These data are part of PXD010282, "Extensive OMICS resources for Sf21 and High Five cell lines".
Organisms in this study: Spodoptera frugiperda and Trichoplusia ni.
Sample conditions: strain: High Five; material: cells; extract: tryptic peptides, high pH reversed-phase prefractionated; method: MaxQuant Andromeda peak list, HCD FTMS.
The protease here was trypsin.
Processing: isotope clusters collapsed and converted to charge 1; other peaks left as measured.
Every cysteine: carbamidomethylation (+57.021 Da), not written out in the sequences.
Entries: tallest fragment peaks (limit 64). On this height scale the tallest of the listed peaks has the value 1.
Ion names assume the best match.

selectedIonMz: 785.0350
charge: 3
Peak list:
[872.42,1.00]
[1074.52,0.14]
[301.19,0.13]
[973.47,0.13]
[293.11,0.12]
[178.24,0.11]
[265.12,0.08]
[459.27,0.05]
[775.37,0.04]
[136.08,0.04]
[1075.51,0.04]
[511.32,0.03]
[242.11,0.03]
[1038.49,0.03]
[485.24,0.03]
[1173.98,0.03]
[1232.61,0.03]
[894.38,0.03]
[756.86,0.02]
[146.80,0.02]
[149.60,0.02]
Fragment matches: 459.27 y4; 775.37 y7; 872.42 y8; 973.47 y9; 1074.52 y10; 293.11 b2; 894.38 b8; 265.12 a2; 136.08 imm(Y)
Peptide matches: {"YESLAQDSVGASATTPNSDVANR": "90%"}
PTMs: none; Theoretical neutral mass: 2352.0830 Da; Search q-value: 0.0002; From protein: Talin-1 isoform X1 (LOC113499982, A0A7E5W6Y1); Position in protein: 1914-1936; Measured neutral mass: 2352.083 Da